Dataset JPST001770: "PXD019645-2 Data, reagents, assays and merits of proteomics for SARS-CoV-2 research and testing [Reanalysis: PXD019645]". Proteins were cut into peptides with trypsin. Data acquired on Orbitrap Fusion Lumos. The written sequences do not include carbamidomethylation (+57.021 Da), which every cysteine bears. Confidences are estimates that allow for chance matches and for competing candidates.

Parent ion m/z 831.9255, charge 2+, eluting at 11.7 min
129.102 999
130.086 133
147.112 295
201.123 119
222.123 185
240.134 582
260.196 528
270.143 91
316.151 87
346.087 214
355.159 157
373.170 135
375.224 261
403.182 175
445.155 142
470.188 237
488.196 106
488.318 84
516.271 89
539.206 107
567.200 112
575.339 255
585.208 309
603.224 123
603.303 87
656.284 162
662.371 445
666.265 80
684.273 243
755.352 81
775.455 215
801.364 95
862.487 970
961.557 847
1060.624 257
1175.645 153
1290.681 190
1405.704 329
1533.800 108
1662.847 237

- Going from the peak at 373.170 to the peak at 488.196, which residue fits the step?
  The gap is 115.026, which matches aspartate (D), residue mass 115.027.

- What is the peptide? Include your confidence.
  EKDDDVVSLSSLDLK
P(correct): 99%
Close rivals: -

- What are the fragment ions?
  y1-H2O+: 129.102
y8+: 862.487
y9+: 961.557
b2-H2O+: 240.134
y2+: 260.196
y6+: 662.371
y13+: 1405.704
y1+: 147.112
y3+: 375.224
y10+: 1060.624
y5+: 575.339
b4-H2O+: 470.188
precursor+: 1662.847
y7+: 775.455
DDD internal: 346.087
y12+: 1290.681
SSLD internal: 403.182
b3-H2O+: 355.159
y11+: 1175.645
DDDV internal: 445.155
b3+: 373.170
y1-NH3+: 130.086
b5+: 603.224
SL internal: 201.123
y14+: 1533.800
b4+: 488.196
b7+: 801.364
SLD internal: 316.151

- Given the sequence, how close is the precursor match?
  The theoretical value, m/z 831.9253, yields a relative error of +0.3 ppm.

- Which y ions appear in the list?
  y1, y2, y3, y5, y6, y7, y8, y9, y10, y11, y12, y13 and y14.

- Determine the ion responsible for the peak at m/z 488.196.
  m/z 488.196 is labelled b4+, which refers to the first 4 residues (EKDD), charge 1+.

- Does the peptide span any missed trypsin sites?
  1; cleavage was missed after K2.